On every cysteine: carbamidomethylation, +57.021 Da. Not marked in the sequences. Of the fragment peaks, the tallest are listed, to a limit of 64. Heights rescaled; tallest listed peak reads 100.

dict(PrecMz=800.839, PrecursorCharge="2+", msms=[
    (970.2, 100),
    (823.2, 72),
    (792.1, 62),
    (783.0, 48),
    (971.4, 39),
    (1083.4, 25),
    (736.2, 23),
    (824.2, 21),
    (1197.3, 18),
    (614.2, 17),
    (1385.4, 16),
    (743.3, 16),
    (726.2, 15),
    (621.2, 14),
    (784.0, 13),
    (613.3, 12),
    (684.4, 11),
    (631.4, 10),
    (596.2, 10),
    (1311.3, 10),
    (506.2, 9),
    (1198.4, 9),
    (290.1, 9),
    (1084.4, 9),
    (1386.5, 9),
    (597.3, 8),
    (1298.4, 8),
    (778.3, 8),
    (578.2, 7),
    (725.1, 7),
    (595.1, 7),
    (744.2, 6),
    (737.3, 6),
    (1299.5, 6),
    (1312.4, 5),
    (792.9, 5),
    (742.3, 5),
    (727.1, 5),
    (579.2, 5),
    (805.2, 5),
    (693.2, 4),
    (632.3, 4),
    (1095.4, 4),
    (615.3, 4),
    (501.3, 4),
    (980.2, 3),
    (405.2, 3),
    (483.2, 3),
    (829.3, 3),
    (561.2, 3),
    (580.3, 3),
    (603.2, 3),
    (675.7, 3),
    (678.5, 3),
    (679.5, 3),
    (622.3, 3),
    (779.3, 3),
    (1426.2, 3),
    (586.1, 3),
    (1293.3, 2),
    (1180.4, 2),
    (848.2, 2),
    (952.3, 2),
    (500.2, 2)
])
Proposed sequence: TNSTNLFSDDTDDR
Certainty: 99%
Mods: none; Formula: C63H97N19O30; Calculated mass: 1599.6649 Da; Share of listed intensity explained: 75%; Bonds covered: 11 of 13; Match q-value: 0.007; Peptide ends: one end was not made by the enzyme; Order not shown by the fragments: T1-N2, D13-R14
Identified fragments:
y(2): 290.1
y(3): 405.2
b(5)-H2O: 500.2
y(4): 506.2
b(6)-H2O: 613.3
b(6)-NH3: 614.2
b(6)-NH3 M+1: 615.3
y(5): 621.2
y(5) M+1: 622.3
b(6): 631.4
b(6) M+1: 632.3
y(12)-H2O^2: 684.4
y(12)^2: 693.2
y(6): 736.2
y(6) M+1: 737.3
b(7): 778.3
b(7) M+1: 779.3
parent-H2O^2: 792.1
y(7)-H2O: 805.2
y(7): 823.2
y(7) M+1: 824.2
b(8)-NH3: 848.2
y(8): 970.2
y(8) M+1: 971.4
b(9): 980.2
y(9): 1083.4
y(9) M+1: 1084.4
b(10): 1095.4
y(10)-NH3: 1180.4
y(10): 1197.3
y(10) M+1: 1198.4
b(12)-H2O: 1293.3
y(11): 1298.4
y(11) M+1: 1299.5
b(12): 1311.3
b(12) M+1: 1312.4
y(12): 1385.4
y(12) M+1: 1386.5

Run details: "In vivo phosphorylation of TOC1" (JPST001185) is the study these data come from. Derived from Arabidopsis thaliana. Digest: trypsin. These spectra were measured on LTQ Orbitrap. Low-resolution MS/MS; allow 0.5 m/z on fragment masses.